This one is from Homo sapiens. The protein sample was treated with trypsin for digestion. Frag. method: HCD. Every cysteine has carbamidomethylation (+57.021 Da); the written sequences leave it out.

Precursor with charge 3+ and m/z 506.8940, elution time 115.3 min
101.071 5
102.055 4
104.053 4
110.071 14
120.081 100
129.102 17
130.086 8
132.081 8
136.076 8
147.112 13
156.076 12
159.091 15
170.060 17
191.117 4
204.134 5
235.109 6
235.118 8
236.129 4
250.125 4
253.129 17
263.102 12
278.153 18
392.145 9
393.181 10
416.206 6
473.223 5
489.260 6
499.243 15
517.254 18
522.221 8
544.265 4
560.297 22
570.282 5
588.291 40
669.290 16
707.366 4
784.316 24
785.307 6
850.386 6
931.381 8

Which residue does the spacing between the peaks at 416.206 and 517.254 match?
Difference 101.048, in line with threonine (T) (residue mass 101.048).

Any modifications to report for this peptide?
Yes. Reportable: deamidation on N11.

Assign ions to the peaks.
y_1 147.112
y_2 278.153
y_3 393.181
y_4 522.221
y_5 669.290
y_6 784.316
y_7 931.381
b_4 416.206
b_5 517.254
b_6 588.291
b_8 850.386
y_1-H2O 129.102
y_1-NH3 130.086
b_5-H2O 499.243
b_5-H2O²⁺ 250.125
b_6-H2O 570.282
a_5 489.260
a_6 560.297
int. FD-CO 235.109
int. FD 263.102
int. DFE 392.145
imm(E) 102.055
imm(M) 104.053
imm(F) 120.081

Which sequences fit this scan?
RMAGTAFDFEN(deam)MK
Estimated confidence: confident

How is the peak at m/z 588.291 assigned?
m/z 588.291 is labelled b_6, which refers to the first 6 residues (RMAGTA), charge 1+.